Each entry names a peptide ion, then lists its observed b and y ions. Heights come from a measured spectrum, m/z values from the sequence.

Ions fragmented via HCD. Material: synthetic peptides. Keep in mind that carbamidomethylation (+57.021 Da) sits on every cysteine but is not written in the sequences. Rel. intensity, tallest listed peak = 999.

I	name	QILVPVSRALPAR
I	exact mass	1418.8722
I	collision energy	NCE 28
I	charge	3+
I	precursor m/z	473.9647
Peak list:
175.119 , 40 (y1)
242.150 , 31 (b2)
343.209 , 20 (y3)
355.234 , 10 (b3)
385.735 , 5 (y7 2+)
435.269 , 16 (y8 2+)
456.293 , 3 (y4)
483.796 , 999 (y9 2+)
527.330 , 6 (y5)
533.330 , 194 (y10 2+)
589.872 , 637 (y11 2+)
646.414 , 38 (y12 2+)

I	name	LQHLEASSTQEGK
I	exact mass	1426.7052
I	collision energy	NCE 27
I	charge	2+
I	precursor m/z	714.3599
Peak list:
147.113 , 13 (y1)
204.134 , 72 (y2)
242.150 , 80 (b2)
333.177 , 35 (y3)
379.209 , 226 (b3)
461.235 , 17 (y4)
492.293 , 110 (b4)
562.283 , 26 (y5)
593.789 , 999 (y11 2+)
612.796 , 10 (b11 2+)
621.336 , 84 (b5)
649.315 , 94 (y6)
657.818 , 56 (y12 2+)
692.373 , 55 (b6)
736.347 , 86 (y7)
779.405 , 23 (b7)
807.384 , 133 (y8)
866.437 , 5 (b8)
936.427 , 271 (y9)
967.484 , 9 (b9)
1049.511 , 212 (y10)
1095.543 , 19 (b10)
1186.570 , 181 (y11)
1224.585 , 42 (b11)
1281.607 , 14 (b12)

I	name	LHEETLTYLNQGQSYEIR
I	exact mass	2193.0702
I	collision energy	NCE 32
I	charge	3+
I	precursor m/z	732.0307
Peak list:
175.119 , 255 (y1)
251.150 , 248 (b2)
288.203 , 314 (y2)
362.187 , 9 (b6 2+)
380.193 , 121 (b3)
412.711 , 33 (b7 2+)
417.246 , 159 (y3)
494.243 , 26 (b8 2+)
509.235 , 85 (b4)
547.765 , 13 (y9 2+)
550.785 , 12 (b9 2+)
580.309 , 212 (y4)
607.806 , 10 (b10 2+)
610.283 , 172 (b5)
667.341 , 489 (y5)
671.836 , 28 (b11 2+)
700.346 , 15 (b12 2+)
723.367 , 226 (b6)
795.400 , 237 (y6)
824.415 , 320 (b7)
852.421 , 999 (y7)
980.480 , 323 (y8)
987.478 , 309 (b8)
1094.522 , 500 (y9)
1100.562 , 123 (b9)
1207.607 , 75 (y10)
1214.605 , 22 (b10)
1370.670 , 19 (y11)

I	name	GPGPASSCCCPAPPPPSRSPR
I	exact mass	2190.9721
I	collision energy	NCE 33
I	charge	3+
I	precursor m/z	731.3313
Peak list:
155.081 , 289 (b2)
175.119 , 40 (y1)
212.103 , 122 (b3)
272.172 , 39 (y2)
309.156 , 19 (b4)
359.204 , 27 (y3)
380.193 , 95 (b5)
398.725 , 97 (y7 2+)
447.251 , 150 (y8 2+)
495.778 , 426 (y9 2+)
531.296 , 24 (y10 2+)
579.823 , 217 (y11 2+)
659.838 , 114 (y12 2+)
699.390 , 18 (y6)
714.288 , 29 (b8)
739.853 , 155 (y13 2+)
796.442 , 61 (y7)
819.869 , 213 (y14 2+)
863.385 , 499 (y15 2+)
874.318 , 20 (b9)
893.495 , 113 (y8)
906.901 , 689 (y16 2+)
942.419 , 352 (y17 2+)
990.548 , 151 (y9)
990.945 , 333 (y18 2+)
1019.456 , 999 (y19 2+)
1034.349 , 26 (b10)
1158.638 , 34 (y11)
1202.439 , 29 (b12)

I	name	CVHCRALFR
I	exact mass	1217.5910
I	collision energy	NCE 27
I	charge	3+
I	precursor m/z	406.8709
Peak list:
175.119 , 53 (y1)
260.106 , 29 (b2)
322.187 , 27 (y2)
331.708 , 37 (y5 2+)
357.152 , 8 (b5 2+)
392.671 , 12 (b6 2+)
397.165 , 25 (b3)
411.724 , 283 (y6 2+)
435.271 , 25 (y3)
449.213 , 6 (b7 2+)
480.253 , 999 (y7 2+)
506.309 , 32 (y4)
529.787 , 158 (y8 2+)

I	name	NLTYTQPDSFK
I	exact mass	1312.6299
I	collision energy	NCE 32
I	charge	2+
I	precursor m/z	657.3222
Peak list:
147.113 , 59 (y1)
228.134 , 433 (b2)
294.181 , 50 (y2)
329.182 , 132 (b3)
381.213 , 176 (y3)
493.235 , 6 (y8 2+)
496.240 , 31 (y4)
593.293 , 999 (y5)
721.352 , 98 (y6)
822.399 , 474 (y7)
985.463 , 540 (y8)
1086.510 , 831 (y9)

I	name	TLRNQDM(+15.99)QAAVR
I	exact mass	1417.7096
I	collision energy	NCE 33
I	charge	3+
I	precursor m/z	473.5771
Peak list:
175.119 , 370 (y1)
215.139 , 143 (b2)
274.187 , 115 (y2)
345.224 , 682 (y3)
346.181 , 87 (y6 2+)
364.688 , 268 (b6 2+)
416.262 , 999 (y4)
438.206 , 184 (b7 2+)
485.283 , 122 (b4)
544.320 , 558 (y5)
602.796 , 394 (y10 2+)
613.342 , 177 (b5)
691.356 , 130 (y6)
728.369 , 507 (b6)
875.404 , 163 (b7)

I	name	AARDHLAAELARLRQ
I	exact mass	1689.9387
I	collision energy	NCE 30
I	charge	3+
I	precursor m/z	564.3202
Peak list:
143.081 , 46 (b2)
147.076 , 999 (y1)
276.138 , 79 (b5 2+)
299.183 , 77 (b3)
332.680 , 293 (b6 2+)
368.198 , 316 (b7 2+)
378.746 , 565 (y6 2+)
403.717 , 209 (b8 2+)
414.210 , 268 (b4)
416.262 , 79 (y3)
468.238 , 384 (b9 2+)
514.304 , 86 (y9 2+)
524.780 , 123 (b10 2+)
551.268 , 233 (b5)
638.349 , 101 (b12 2+)
639.375 , 451 (y11 2+)
696.889 , 205 (y12 2+)
935.469 , 171 (b9)

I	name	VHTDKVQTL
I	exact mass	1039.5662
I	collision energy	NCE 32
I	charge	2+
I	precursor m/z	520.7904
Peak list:
132.102 , 77 (y1)
233.150 , 324 (y2)
237.135 , 999 (b2)
338.182 , 74 (b3)
455.243 , 78 (b8 2+)
471.256 , 713 (y8 2+)
680.373 , 87 (b6)
804.446 , 604 (y7)
808.431 , 120 (b7)